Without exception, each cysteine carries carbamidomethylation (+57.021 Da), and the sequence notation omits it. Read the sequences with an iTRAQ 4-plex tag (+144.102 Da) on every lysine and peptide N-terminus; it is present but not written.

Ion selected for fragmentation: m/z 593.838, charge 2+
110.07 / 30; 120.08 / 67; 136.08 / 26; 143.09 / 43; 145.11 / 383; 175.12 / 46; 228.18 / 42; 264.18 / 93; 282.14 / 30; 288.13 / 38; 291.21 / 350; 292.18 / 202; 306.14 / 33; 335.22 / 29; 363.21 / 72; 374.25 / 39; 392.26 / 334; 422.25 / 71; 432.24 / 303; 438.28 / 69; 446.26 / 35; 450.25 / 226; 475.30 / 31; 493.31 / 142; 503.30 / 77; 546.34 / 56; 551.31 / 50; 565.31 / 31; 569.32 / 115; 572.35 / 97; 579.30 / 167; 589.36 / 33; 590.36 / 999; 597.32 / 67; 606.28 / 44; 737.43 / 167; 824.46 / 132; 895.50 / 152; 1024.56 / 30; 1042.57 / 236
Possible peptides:
1. FASLFDAK 0.60
2. FASFLDAK 0.35
Fragment assignments (best match): 291.21 (y1) | 737.43 (y5) | 824.46 (y6) | 895.50 (y7) | 292.18 (b1) | 363.21 (b2) | 450.25 (b3) | 432.24 (b3-H2O) | 264.18 (a1) | 335.22 (a2) | 422.25 (a3) | 120.08 (imm F) | 145.11 (intact tag)

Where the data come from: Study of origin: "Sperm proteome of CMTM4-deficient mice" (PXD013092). Material from Mus musculus was analysed. The sample: material: sperm; itraq mix: Cmtm4 knockout and wild type. The enzyme used for digestion was trypsin. Mass spectrometer used: Q Exactive.